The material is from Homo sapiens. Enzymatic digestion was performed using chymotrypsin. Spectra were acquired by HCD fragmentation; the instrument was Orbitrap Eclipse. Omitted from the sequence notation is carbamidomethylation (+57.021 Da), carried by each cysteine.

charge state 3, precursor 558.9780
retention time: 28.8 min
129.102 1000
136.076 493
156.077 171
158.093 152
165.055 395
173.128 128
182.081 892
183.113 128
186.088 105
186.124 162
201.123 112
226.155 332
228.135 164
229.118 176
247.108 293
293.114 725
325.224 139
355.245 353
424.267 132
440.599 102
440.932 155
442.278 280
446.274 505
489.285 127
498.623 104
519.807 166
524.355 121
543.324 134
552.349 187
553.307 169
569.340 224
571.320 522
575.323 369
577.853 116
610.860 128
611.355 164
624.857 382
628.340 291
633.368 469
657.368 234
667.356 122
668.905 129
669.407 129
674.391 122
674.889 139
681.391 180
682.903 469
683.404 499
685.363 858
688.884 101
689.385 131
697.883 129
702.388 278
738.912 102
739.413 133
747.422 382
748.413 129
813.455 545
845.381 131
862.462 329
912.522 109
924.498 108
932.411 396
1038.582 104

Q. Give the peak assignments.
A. {"y1 +Y": 182.08, "y7": 862.46, "b3 +RVV": 355.25, "b4 +S": 442.28, "b5 +E": 571.32, "b6 +G": 628.34, "b7 +G": 685.36, "b8 +K": 813.46, "b10^2+ +PK": 519.81, "b11^2+ +V": 569.34, "b12^2+ +Q": 633.37, "b13^2+ +V": 682.90, "b14^2+ +E": 747.42, "y2-H2O": 293.11, "b4-H2O": 424.27, "b7-H2O": 667.36, "b12-NH3^2+": 624.86, "b13-NH3^2+": 674.39, "b14-NH3^2+": 738.91, "a5": 543.32, "a7": 657.37, "prec-NH3^3+": 553.31, "internal-GK": 186.12, "internal-VE-CO": 201.12, "internal-KP": 226.16, "internal-VQ": 228.14, "internal-VE": 229.12, "internal-PKV": 325.22, "internal-PKVQV": 552.35, "internal-PKVQVE": 681.39, "immonium Y": 136.08, "b13-NH3^2+ iso1": 674.89, "b13^2+ iso1": 683.40, "b14-NH3^2+ iso1": 739.41}

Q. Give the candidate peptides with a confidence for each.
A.
1. RVVSEGGKPKVQVEY (prob. 99%)

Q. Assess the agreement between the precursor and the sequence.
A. Theoretical m/z 558.9773; mass error +1.3 ppm.